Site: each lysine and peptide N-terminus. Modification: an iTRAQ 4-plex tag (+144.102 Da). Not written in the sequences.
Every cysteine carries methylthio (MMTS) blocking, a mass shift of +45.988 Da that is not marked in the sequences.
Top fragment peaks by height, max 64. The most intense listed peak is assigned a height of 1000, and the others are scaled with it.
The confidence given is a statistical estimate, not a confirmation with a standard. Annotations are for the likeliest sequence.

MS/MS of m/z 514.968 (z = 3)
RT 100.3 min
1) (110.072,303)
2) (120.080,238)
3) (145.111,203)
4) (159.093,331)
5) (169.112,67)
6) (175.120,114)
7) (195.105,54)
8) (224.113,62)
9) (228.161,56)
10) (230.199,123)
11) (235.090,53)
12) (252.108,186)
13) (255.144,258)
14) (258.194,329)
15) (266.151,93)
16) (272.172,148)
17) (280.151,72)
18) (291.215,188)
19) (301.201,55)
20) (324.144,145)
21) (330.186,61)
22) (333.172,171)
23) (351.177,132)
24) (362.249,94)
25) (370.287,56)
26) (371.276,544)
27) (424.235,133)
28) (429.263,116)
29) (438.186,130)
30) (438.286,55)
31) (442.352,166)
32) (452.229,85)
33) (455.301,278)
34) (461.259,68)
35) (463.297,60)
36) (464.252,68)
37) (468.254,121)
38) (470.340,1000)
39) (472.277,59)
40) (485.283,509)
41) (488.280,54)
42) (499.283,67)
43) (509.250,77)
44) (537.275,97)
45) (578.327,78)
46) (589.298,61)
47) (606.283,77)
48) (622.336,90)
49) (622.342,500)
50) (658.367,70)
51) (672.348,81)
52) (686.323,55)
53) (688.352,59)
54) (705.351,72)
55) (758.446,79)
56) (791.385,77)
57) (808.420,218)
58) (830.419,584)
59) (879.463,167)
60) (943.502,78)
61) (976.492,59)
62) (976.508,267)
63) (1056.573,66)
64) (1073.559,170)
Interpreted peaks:
m/z 175.120: y1 +R
m/z 272.172: y2 +P
m/z 485.283: y4 +NV
m/z 622.342: y5 +H
m/z 808.420: y6 +W
m/z 879.463: y7 +A
m/z 976.508: y8 +P
m/z 1073.559: y9 +P
m/z 537.275: y9 2+
m/z 258.194: b1 +L
m/z 371.276: b2 +L
m/z 470.340: b3 +V
m/z 255.144: y2-NH3
m/z 468.254: y4-NH3
m/z 791.385: y6-NH3
m/z 578.327: b9-NH3 2+
m/z 230.199: a1
m/z 442.352: a3
m/z 224.113: internal-HN-CO
m/z 252.108: internal-HN
m/z 266.151: internal-PPA
m/z 324.144: internal-WH
m/z 351.177: internal-HNV
m/z 438.186: internal-WHN
m/z 452.229: internal-PPAW
m/z 110.072: imm. H
m/z 159.093: imm. W
m/z 145.111: cleaved tag
Call: LLVPPAWHNVPR 99%
Theoretical neutral mass: 1541.8953 Da | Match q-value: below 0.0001 | Observed mass: 1541.882 Da | Residues the ladder does not order: N9-V10

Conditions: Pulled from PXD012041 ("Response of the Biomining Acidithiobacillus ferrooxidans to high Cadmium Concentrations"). organism=Acidithiobacillus ferrooxidans ATCC 53993. Experimental condition: strain: ATCC 53993; material: cells; itraq mix: control (114), adapted to 100 mM CdSO4 (115), 60 min shock in 75 mM CdSO4 (116). For digestion, trypsin was used. The measurements were made on TripleTOF 5600.